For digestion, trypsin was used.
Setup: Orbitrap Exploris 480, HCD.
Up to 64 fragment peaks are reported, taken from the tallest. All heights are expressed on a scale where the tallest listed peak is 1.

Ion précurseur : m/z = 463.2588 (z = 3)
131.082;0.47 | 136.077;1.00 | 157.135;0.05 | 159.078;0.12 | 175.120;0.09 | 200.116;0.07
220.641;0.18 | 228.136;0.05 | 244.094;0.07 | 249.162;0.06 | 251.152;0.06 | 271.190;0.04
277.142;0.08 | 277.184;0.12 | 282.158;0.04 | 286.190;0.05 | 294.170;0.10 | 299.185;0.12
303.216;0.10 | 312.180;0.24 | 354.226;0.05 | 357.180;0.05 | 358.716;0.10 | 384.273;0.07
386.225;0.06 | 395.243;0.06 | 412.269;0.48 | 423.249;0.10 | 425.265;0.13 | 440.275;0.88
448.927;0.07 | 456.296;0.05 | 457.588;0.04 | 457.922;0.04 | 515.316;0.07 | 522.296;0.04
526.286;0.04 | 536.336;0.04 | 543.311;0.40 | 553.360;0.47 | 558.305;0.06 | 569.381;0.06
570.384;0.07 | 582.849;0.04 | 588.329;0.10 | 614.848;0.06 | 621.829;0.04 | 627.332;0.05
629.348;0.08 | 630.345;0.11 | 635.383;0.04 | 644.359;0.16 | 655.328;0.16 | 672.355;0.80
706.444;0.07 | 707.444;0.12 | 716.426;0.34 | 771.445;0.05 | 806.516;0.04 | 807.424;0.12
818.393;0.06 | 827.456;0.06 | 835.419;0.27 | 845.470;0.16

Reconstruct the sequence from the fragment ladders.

With a charge of 3+, the precursor at m/z 463.2588 amounts to 1386.755 Da as a neutral molecule.

With water plus a proton (19.018) as the starting point, the y ladder from the C-terminus reads:
y2 303.216: +284.198 = perhaps K + R (order unknown)
y3 440.275: +137.059 = H
y4 553.360: +113.085 = L/I
y5 716.426: +163.066 = Y
y6 845.470: +129.044 = E
Gap from the last y ion to MH+: 542.29 = residues left unassigned

b series, N-terminal end first, starting from the mass of a proton (1.007):
b(n) 200.116: +199.109 = perhaps A + Q (order unknown)
b(n) 299.185: +99.069 = V
b(n) 412.269: +113.084 = L/I
b(n) 543.311: +131.042 = M
b(n) 672.355: +129.044 = E
b(n) 835.419: +163.064 = Y

Combined: <gap 199.109>VLMEYLH<gap 284.198>. These steps give only the mass of each gap. L = Leu or Ile.

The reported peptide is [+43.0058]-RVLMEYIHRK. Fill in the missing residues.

[+43.0058]-R accounts for the 199.109 gap (calc. 199.107).
RK accounts for the 284.198 gap (calc. 284.196).
Whole peptide: calculated 1386.755 Da, measured 1386.755.

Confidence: probable
Matched peaks:
| m/z | ion |
|---|---|
| 136.077 | Y immonium |
| 440.275 | y3 |
| 672.355 | b5 |
| 412.269 | b3 |
| 553.360 | y4 |
| 543.311 | b4 |
| 716.426 | y5 |
| 835.419 | b6 |
| 220.641 | y3 2+ |
| 655.328 | b5-NH3 |
| 644.359 | a5 |
| 845.470 | y6 |
| 277.184 | y4 2+ |
| 299.185 | b2 |
| 807.424 | a6 |
| 294.170 | int(HR) |
| 423.249 | y3-NH3 |
| 358.716 | y5 2+ |
| 303.216 | y2 |
| 384.273 | a3 |
| 515.316 | a4 |
| 200.116 | b1 |
| 818.393 | b6-NH3 |
| 395.243 | b3-NH3 |
| 251.152 | int(IH) |
| 827.456 | y6-H2O |
| 286.190 | y2-NH3 |
| 457.922 | precursor-NH3 3+ isotope |
| 536.336 | y4-NH3 |
| 271.190 | a2 |
| 526.286 | b4-NH3 |
| 282.158 | b2-NH3 |
| 457.588 | precursor-NH3 3+ |